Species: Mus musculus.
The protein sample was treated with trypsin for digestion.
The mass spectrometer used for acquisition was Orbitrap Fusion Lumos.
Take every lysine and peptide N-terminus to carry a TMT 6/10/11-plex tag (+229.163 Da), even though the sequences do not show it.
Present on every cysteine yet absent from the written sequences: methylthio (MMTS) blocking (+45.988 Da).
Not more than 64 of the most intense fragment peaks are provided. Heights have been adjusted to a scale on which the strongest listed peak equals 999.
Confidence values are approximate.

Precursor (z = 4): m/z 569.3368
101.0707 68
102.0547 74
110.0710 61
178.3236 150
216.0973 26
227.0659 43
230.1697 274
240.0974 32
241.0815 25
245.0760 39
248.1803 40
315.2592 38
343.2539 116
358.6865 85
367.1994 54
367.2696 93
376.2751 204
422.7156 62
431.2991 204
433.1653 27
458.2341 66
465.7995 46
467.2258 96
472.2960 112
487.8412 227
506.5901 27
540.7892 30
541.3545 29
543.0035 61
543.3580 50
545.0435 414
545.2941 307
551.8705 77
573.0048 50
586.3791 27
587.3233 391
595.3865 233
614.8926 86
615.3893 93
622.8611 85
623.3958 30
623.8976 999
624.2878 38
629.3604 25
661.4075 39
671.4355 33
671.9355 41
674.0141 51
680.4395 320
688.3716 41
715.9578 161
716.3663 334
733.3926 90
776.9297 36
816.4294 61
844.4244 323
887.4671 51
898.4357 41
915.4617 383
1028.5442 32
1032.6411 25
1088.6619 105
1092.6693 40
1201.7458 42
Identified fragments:
101.0707  imm. Q
102.0547  imm. E
216.0973  internal SQ
227.0659  internal ED-H2O
230.1697  cleaved tag
245.0760  internal ED
315.2592  a1
343.2539  b1
367.2696  y2^2
376.2751  y1
431.2991  y3^2
472.2960  b2
487.8412  y4^2
543.3580  y5-NH3^2
551.8705  y5^2
586.3791  y6-H2O^2
587.3233  b3
595.3865  y6^2
614.8926  y7-H2O^2
615.3893  y7-NH3^2
623.8976  y7^2
671.4355  y8-H2O^2
671.9355  y8-H2O^2 13C
680.4395  y8^2
688.3716  a4
715.9578  y9^2
716.3663  b4
816.4294  a5
844.4244  b5
887.4671  a6
898.4357  b6-NH3
915.4617  b6
1028.5442  b7
Top candidate: IEDEQALGSQLQKK, probability 99%
Elemental formula: C91[13C]12H175N22[15N]3O31 | Precursor error: -0.8 ppm | Cleavages seen: 13 of 13 | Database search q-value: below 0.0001 | Organism: Mus musculus | Observed mass: 2273.318 Da | Order not shown by the fragments: none